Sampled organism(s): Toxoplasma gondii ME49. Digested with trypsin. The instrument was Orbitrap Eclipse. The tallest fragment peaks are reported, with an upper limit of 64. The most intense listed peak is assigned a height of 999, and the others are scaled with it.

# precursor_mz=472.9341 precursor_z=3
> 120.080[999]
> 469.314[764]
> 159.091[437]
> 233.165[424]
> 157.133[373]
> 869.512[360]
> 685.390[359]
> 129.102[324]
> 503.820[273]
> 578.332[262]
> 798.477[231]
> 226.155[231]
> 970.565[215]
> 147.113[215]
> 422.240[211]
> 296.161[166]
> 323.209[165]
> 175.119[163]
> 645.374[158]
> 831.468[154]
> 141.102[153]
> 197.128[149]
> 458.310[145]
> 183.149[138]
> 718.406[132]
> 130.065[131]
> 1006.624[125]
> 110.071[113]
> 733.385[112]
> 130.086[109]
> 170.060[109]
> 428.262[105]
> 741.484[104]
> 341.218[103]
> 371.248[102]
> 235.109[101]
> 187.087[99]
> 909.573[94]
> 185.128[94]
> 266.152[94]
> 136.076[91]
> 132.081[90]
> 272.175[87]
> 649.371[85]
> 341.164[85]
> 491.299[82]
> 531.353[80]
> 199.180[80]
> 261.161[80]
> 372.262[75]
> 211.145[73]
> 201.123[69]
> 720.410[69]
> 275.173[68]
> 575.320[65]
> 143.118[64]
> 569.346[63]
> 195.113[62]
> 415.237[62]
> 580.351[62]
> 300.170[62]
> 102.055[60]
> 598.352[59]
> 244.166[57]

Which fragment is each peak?
120.08: imm(F)
469.31: y4
159.09: imm(W)
233.17: a2
157.13: internal AL-CO
869.51: y8
685.39: y6
129.10: y1-H2O
798.48: y7
226.16: internal PK
970.57: y9
147.11: y1
323.21: internal PPK
130.09: y1-NH3
185.13: internal AL
272.18: internal LW-CO
261.16: b2
372.26: y3
201.12: internal LS
195.11: internal PP
580.35: y5-H2O
300.17: internal LW
102.06: imm(E)
598.35: y5

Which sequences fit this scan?
FLWTALSEPPKK
P(correct): 0.98
Competing matches: none

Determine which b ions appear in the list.
b2.